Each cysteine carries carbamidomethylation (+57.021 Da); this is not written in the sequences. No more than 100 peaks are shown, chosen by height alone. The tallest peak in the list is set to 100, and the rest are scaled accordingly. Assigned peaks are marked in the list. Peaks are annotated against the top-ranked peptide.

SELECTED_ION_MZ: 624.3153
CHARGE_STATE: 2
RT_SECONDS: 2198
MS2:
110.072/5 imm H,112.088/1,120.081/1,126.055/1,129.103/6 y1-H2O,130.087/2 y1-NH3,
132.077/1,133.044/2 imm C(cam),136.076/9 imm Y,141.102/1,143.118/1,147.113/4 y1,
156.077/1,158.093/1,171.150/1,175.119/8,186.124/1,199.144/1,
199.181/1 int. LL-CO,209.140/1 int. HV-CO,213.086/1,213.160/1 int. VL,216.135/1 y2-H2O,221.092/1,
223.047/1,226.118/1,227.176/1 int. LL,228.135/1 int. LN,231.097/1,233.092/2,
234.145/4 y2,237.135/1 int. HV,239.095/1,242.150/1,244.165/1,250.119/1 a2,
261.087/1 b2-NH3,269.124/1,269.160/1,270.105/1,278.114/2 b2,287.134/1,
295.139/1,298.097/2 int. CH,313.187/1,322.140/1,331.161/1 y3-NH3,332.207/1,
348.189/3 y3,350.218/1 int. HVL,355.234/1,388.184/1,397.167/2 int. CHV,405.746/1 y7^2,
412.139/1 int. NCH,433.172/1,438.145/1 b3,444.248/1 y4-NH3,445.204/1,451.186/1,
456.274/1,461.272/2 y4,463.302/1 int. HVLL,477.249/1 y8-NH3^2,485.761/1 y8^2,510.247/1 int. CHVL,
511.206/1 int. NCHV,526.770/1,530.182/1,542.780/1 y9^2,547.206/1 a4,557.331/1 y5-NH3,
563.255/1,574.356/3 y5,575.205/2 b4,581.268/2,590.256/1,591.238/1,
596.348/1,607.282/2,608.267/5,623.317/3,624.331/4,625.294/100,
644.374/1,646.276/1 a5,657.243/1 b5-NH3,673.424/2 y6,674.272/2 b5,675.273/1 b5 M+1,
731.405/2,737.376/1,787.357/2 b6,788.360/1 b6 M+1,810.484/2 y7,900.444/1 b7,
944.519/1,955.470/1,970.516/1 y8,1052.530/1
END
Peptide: YNCHVLLNSK
P(correct): 0.99
Other candidates: nothing close
Modified residues: only the fixed ones | Elemental formula: C54H86N16O16S | Monoisotopic mass: 1246.6128 Da | Precursor error: +2.6 ppm | Explained intensity: 34% | Measured neutral mass: 1246.616 Da | Residues whose order the peaks leave open: none

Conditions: This one is from Homo sapiens. Recorded for this sample: material: liver tissue; method: LC-MS/MS, Q Exactive HF. Fragmentation was carried out by HCD.